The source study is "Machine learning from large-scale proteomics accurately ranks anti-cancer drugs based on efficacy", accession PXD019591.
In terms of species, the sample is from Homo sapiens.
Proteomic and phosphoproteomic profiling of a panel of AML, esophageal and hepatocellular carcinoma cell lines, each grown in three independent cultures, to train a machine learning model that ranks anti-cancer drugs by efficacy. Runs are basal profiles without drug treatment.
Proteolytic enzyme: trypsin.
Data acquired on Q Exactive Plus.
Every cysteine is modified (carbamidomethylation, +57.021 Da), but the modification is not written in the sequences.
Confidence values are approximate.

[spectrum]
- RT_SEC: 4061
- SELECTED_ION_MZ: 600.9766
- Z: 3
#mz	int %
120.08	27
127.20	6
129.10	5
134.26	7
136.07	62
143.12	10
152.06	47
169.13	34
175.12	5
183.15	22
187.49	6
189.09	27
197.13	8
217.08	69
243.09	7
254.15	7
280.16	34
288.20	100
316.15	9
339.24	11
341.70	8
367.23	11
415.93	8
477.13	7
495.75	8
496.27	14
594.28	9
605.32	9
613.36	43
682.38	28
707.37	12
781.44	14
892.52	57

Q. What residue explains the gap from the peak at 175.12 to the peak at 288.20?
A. That is a gap of 113.08, so it matches leucine or isoleucine (L/I) (residue mass 113.08).

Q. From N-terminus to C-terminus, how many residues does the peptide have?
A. 16 residues long.

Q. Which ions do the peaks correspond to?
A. y1 at 175.12, y2 at 288.20, y5 at 613.36, y8 2+ at 495.75, b2 at 217.08, b3 at 316.15, b7 at 682.38, y6-H3PO4 2+ at 341.70, y8-H3PO4 at 892.52, a2 at 189.09, VP-CO internal at 169.13, VP internal at 197.13, PVG internal at 254.15, PVGL internal at 367.23, PVGLE internal at 496.27

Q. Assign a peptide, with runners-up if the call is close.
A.
1. SEVPVGLEPIS[+79.9663]PLDLR (prob. 0.99)

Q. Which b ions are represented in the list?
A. b2, b3 and b7.

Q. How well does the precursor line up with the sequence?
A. Error in ppm: +0.5 (calculated m/z 600.9763).

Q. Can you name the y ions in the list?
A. y1, y2, y5 and y8.

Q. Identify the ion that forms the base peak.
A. m/z 288.20 represents y2, namely the last 2 residues (LR), charge 1+.